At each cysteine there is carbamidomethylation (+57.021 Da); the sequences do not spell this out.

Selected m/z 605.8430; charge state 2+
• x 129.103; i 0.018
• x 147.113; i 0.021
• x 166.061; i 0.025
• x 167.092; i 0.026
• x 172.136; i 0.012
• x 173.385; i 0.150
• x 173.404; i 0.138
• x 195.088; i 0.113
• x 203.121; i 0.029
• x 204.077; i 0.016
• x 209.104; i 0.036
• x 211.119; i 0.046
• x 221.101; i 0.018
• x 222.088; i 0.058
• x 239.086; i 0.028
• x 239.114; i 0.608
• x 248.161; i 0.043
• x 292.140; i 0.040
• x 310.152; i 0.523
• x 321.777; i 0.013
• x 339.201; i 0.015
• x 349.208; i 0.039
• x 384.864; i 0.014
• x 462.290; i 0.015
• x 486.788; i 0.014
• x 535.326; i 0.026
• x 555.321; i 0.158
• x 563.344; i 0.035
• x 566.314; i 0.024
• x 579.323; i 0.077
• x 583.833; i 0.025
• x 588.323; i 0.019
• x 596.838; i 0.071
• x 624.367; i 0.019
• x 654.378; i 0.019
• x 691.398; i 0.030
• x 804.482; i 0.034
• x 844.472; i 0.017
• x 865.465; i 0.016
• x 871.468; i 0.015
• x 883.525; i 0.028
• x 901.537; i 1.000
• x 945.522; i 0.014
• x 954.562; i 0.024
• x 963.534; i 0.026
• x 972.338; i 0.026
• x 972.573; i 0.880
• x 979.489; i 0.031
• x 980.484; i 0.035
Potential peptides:
- THAPLQTLTTK | confident
Cleavages seen: 10 of 10 | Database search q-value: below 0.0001 | Protein match: DUF929 domain-containing protein (FEAC_12650, A0A0D8FV04) | Position in protein: 168-178 | Taxon: Ferrimicrobium acidiphilum | Order taken from the database: none
Fragment annotation:
y(1)-H2O: 129.10
y(1): 147.11
internal HA: 209.10
a(2): 211.12
b(2)-H2O: 221.10
b(2): 239.11
y(2): 248.16
b(3)-H2O: 292.14
b(3): 310.15
internal PLQ: 339.20
y(3): 349.21
y(4): 462.29
y(9)(2+): 486.79
y(10)(2+): 555.32
y(5): 563.34
prec-H2O(2+): 596.84
y(6): 691.40
y(7): 804.48
b(8)-H2O: 844.47
y(8)-H2O: 883.53
y(8): 901.54
b(9)-H2O: 945.52
y(9)-H2O: 954.56
b(9): 963.53
y(9): 972.57

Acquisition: The sample under study is from Ferrimicrobium acidiphilum DSM 19497. The sample: run type: fraction series; strain: DSM 19497; material: cells; fraction: basic reverse phase fraction 01. Digest: trypsin. Which instrument and fragmentation? Orbitrap Fusion and HCD.